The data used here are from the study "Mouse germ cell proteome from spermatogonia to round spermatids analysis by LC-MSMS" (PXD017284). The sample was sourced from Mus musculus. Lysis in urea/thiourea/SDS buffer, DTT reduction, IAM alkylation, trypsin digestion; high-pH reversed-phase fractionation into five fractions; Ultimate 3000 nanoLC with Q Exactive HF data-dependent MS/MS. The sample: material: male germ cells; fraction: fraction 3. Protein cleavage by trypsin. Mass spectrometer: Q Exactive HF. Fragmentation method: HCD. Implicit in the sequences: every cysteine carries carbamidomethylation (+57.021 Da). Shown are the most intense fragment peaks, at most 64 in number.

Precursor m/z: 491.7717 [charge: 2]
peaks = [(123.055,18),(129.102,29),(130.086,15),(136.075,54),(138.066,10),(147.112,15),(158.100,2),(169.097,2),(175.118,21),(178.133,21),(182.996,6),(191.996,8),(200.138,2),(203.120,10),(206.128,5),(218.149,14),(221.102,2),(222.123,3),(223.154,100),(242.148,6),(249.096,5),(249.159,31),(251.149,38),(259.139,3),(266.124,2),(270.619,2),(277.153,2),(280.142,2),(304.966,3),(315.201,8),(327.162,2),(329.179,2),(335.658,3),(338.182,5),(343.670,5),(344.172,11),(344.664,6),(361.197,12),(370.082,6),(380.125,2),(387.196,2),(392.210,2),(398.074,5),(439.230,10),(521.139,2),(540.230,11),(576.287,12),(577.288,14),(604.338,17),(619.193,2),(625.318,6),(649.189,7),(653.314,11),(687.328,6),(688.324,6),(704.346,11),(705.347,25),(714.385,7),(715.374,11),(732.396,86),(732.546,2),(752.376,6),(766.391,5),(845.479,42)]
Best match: HIQSLQTR
Confidence in the match: 99%
Other contenders: none
Modifications: none
Chemical formula: C41H71N15O13
Calculated mass: 981.5356 Da
Error: -6.8 ppm
Explained intensity: 43%
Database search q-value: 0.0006
Source protein: Centrobin (Cntrob, Q8CB62)
Stretches of unproven order: S4-T7
Peak identities: 175.118 y1+, 604.338 y5+, 732.396 y6+, 845.479 y7+, 251.149 b2+, 259.139 y2-NH3+, 387.196 y3-NH3+, 714.385 y6-H2O+, 715.374 y6-NH3+, 361.197 b3-H2O+, 223.154 a2+, 242.148 internal-IQ, 329.179 internal-IQS